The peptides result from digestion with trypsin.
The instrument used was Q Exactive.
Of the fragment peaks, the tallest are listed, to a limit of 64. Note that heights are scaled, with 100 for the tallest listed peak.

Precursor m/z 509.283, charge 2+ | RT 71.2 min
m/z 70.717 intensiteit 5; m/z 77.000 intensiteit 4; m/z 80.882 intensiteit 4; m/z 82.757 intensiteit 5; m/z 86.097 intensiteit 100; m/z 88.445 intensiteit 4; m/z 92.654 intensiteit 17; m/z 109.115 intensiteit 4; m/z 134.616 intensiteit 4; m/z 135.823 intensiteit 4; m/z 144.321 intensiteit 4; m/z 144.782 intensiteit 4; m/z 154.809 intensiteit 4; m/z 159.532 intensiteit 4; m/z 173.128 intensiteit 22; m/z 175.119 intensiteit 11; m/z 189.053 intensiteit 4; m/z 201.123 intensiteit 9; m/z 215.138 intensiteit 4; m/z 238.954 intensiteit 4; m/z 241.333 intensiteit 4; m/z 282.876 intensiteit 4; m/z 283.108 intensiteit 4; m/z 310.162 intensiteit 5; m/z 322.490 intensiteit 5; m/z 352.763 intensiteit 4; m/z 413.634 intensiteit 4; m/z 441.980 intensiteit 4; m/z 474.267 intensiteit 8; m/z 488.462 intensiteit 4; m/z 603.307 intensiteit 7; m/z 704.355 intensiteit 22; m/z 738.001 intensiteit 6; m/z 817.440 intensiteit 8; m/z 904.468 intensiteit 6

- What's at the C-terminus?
  Arginine [R].

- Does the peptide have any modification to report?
  No, there is none to report.

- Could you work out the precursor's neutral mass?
  First m/z − 1.00728, then × 2: 1016.551 Da.

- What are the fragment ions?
  175.119,y1
474.267,y4
603.307,y5
704.355,y6
817.440,y7
904.468,y8
201.123,b2
173.128,a2
215.138,int. IT
86.097,immonium L/I

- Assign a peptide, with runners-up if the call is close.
  ISITEALDR
Confidence: very high

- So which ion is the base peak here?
  The peak at m/z 86.097 belongs to immonium L/I, i.e. the immonium ion of leucine or isoleucine.

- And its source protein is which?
  Desmoplakin b (LOC115591463, A0A671W225), residues 4435 to 4443.